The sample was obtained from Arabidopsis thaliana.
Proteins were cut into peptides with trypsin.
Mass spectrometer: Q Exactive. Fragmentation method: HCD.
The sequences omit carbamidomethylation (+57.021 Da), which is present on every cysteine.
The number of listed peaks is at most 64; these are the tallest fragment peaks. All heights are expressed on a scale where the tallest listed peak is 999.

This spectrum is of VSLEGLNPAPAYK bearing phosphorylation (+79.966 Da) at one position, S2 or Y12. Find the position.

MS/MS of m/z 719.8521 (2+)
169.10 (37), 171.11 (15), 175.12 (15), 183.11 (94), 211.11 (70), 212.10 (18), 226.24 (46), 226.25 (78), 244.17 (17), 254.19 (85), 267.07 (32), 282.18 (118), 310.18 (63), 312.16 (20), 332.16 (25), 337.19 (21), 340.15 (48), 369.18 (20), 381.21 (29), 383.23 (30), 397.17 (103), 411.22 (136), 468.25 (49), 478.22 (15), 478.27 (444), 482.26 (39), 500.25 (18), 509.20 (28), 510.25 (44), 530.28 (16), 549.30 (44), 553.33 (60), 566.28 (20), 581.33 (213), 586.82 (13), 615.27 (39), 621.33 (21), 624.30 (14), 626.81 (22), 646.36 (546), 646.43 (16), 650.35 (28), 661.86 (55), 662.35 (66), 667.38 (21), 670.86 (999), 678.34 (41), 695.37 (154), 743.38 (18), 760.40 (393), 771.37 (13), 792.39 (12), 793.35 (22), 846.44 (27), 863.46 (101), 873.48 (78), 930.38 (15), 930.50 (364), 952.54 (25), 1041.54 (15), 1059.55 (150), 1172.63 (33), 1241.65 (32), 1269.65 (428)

Evidence: y4 at 478.27, y6 at 646.36 and y7 at 760.40. Fits S2. Does not fit Y12. Modification site S2, peptide VS(+79.97)LEGLNPAPAYK.

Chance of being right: 99%
Peak assignments:
310.18 → y2
381.21 → y3
478.27 → y4
549.30 → y5
646.36 → y6
760.40 → y7
873.48 → y8
930.50 → y9
1059.55 → y10
530.28 → y10++
1172.63 → y11
586.82 → y11++
267.07 → b2
509.20 → b4
793.35 → b7
743.38 → y7-NH3
1041.54 → y10-H2O
1241.65 → y12-H3PO4
621.33 → y12-H3PO4++
169.10 → b2-H3PO4
282.18 → b3-H3PO4
411.22 → b4-H3PO4
468.25 → b5-H3PO4
581.33 → b6-H3PO4
695.37 → b7-H3PO4
863.46 → b9-H3PO4
670.86 → precursor-H3PO4++
171.11 → int GL
212.10 → int NP
332.16 → int PAY
337.19 → int PAPA
500.25 → int PAPAY